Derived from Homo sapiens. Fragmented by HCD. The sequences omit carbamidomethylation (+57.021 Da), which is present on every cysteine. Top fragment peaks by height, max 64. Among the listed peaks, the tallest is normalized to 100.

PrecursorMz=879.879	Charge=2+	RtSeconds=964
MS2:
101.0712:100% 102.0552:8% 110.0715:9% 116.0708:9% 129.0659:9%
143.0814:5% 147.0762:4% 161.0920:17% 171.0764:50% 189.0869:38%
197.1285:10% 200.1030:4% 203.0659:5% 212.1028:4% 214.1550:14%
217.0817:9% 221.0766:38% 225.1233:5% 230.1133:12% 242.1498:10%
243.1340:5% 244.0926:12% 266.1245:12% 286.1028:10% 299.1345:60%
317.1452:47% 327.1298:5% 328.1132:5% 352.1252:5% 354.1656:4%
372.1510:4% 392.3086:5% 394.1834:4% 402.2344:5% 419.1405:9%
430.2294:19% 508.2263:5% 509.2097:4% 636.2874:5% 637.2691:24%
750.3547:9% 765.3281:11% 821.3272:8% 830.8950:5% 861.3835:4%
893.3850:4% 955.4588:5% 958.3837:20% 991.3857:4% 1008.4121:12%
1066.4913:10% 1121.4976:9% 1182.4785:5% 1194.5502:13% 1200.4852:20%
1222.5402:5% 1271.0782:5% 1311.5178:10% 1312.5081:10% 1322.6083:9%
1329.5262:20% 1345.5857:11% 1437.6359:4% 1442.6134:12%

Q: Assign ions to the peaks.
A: y2 +SD at 221.0766, y8 at 821.3272, y9 +H at 958.3837, y11 +NQ at 1200.4852, y12 +E at 1329.5262, y13 +I at 1442.6134, b2 +ST at 189.0869, b3 +Q at 317.1452, b4 +I at 430.2294, b9 at 1066.4913, b11 +GA at 1194.5502, b12 +Q at 1322.6083, b13 +D at 1437.6359, y2-H2O at 203.0659, y4-H2O at 419.1405, y11-H2O at 1182.4785, y12-H2O at 1311.5178, y12-NH3 at 1312.5081, b2-H2O at 171.0764, b3-H2O at 299.1345, a2 at 161.0920, a4 at 402.2344, internal GA at 129.0659, internal AQ at 200.1030, internal TQ-H2O at 212.1028, internal QI-CO at 214.1550, internal DT at 217.0817, internal IE-H2O at 225.1233, internal TQ at 230.1133, internal QI at 242.1498, internal IE at 243.1340, internal EN at 244.0926, internal QH at 266.1245, internal ENQ at 372.1510, internal QHQ at 394.1834, internal NQHQ at 508.2263, internal ENQH at 509.2097, Q immonium at 101.0712, E immonium at 102.0552, H immonium at 110.0715

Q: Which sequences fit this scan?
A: STQIENQHQGAQDTSD
Probability correct: 99%